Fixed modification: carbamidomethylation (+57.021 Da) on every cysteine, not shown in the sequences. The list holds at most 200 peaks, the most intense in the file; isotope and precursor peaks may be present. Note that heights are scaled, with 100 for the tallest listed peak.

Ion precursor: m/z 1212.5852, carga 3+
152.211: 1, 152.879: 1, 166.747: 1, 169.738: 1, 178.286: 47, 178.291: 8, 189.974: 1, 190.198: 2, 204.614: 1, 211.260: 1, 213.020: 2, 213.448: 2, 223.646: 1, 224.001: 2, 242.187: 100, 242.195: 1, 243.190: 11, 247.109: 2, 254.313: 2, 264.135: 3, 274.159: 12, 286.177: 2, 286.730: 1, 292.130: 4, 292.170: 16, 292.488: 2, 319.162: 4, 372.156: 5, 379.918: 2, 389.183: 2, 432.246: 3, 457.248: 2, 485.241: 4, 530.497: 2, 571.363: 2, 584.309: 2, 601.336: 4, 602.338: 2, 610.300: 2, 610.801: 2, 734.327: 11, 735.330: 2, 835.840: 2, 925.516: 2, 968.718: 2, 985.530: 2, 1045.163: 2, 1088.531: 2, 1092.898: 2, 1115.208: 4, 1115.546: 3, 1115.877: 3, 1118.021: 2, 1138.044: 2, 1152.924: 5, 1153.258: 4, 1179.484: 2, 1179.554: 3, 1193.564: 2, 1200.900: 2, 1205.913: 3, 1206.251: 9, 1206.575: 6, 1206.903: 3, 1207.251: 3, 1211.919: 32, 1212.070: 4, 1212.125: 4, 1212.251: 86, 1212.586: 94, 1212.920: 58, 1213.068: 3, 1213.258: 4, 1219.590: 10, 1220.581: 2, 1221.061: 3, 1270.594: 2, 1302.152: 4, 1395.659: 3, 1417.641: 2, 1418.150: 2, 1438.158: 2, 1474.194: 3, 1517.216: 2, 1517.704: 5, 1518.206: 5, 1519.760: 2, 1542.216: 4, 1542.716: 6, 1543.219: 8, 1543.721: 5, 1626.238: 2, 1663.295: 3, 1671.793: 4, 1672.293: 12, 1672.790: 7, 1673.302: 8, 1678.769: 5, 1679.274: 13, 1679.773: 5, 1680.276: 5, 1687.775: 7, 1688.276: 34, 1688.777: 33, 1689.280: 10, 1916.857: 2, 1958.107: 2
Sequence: TALVPYSAEQM(+15.99)YQLVNDVQSYPQFLPGCTGSR
Match probability: 0.60
Runners-up: something else, probability 0.40
Neutral mass: 3634.734 Da
Assigned peaks: 734.327 y7, 1219.590 y11, 610.300 y11++, 1626.238 y28++, 286.177 b3, 1212.586 precursor+++, 610.801 y11++ isotope, 735.330 y7 isotope, 1212.920 precursor+++ isotope, 1213.258 precursor+++ 2nd isotope

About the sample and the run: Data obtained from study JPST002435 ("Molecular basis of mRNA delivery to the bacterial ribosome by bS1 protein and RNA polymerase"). Sample: Escherichia coli. Conditions of this sample: fraction: peptide SEC fraction 6. Enzymatic digestion was performed using trypsin. Instrument = Orbitrap Fusion Lumos; fragmentation = HCD.